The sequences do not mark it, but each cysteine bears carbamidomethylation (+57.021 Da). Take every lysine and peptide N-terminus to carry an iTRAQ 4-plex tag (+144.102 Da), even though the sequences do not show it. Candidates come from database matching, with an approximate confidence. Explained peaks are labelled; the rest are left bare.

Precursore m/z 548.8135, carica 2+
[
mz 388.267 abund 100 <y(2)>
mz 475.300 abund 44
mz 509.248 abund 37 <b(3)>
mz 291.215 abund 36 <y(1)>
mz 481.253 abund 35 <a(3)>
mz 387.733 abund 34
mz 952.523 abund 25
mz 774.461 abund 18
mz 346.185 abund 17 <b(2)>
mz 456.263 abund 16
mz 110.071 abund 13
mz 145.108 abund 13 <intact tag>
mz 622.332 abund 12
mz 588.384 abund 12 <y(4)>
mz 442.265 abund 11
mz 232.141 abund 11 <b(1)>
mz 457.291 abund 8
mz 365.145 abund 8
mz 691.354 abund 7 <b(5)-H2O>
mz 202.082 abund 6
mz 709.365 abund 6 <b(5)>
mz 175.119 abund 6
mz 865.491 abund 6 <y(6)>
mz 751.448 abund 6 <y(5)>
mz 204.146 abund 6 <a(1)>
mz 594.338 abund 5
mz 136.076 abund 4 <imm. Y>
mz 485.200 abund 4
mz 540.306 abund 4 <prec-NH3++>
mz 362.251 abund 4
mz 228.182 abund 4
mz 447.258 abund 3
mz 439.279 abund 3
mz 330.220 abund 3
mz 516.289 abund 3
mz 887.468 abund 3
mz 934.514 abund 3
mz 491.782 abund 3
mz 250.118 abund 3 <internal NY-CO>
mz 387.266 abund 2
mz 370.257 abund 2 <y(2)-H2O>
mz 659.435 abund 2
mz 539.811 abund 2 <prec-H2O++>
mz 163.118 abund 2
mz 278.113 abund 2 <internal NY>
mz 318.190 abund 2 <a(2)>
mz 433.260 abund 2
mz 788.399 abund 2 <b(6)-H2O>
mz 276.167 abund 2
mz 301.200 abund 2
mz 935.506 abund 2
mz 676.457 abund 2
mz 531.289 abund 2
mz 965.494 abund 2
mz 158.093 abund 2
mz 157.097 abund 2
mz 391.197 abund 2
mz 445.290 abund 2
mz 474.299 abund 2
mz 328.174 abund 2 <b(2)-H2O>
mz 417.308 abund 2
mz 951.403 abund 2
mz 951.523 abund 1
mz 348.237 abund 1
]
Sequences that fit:
1. SNYVTPK (prob. 0.98)
Matched intensity: 53%; Cleavages seen: 5 of 6; Protein match: Dynein, axonemal, heavy chain 10 (Dnah10, D3YYQ8); Residues the ladder does not order: V4-T5

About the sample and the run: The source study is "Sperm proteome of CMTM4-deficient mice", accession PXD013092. Sample origin: Mus musculus. Cleaved with trypsin. MS/MS acquired on Q Exactive.